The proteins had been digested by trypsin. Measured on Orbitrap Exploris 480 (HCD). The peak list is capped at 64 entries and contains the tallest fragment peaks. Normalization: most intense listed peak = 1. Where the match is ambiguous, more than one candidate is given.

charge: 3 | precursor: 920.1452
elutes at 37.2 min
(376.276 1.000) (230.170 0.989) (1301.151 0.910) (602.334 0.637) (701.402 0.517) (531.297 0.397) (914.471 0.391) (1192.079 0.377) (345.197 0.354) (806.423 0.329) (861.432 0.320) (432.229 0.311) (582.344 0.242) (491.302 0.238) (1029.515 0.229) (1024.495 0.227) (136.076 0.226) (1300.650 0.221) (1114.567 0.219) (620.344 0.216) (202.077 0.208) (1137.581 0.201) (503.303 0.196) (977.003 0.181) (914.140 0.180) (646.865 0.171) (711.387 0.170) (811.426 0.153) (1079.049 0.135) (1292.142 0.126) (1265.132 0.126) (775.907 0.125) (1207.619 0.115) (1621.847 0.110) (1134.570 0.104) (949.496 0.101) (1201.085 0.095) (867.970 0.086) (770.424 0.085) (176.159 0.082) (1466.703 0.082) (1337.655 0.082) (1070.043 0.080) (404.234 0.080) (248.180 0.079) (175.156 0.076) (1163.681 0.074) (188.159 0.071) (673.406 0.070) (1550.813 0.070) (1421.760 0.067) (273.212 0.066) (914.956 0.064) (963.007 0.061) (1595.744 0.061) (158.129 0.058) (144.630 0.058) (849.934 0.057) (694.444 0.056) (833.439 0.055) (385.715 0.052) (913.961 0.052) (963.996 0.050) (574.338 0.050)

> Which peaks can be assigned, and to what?
376.276 [y1+ +K(+229.16)], 491.302 [y2+ +D], 620.344 [y3+ +E], 806.423 [y4+ +W], 1163.681 [y5+ +K(+229.16)], 582.344 [y5++], 646.865 [y6++ +E], 1421.760 [y7+ +E], 711.387 [y7++], 1550.813 [y8+ +E], 775.907 [y8++], 1621.847 [y9+ +A], 811.426 [y9++], 867.970 [y10++ +L], 949.496 [y11++ +Y], 1029.515 [y12++ +C(+57.02)], 1079.049 [y13++ +V], 1114.567 [y14++ +A], 1207.619 [y16++ +SV], 345.197 [b1+ +(+229.16)-D], 432.229 [b2+ +S], 531.297 [b3+ +V], 602.334 [b4+ +A], 701.402 [b5+ +V], 861.432 [b6+ +C(+57.02)], 1024.495 [b7+ +Y], 1137.581 [b8+ +L], 1337.655 [b10+ +AE], 1466.703 [b11+ +E], 1595.744 [b12+ +E], 977.003 [b13++ +K(+229.16)], 1070.043 [b14++ +W], 1134.570 [b15++ +E], 1192.079 [b16++ +D], 404.234 [a2+], 503.303 [a3+], 574.338 [a4+], 673.406 [a5+], 833.439 [a6+], 914.140 [precursor-H2O+++], 914.471 [precursor-NH3+++], 136.076 [imm. Y], 230.170 [cleaved tag]

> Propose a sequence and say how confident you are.
(+229.16)-DSVAVC(+57.02)YLAEEEK(+229.16)WEDK(+229.16) - 0.99

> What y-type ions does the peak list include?
y1, y2, y3, y4, y5, y6, y7, y8, y9, y10, y11, y12, y13, y14 and y16.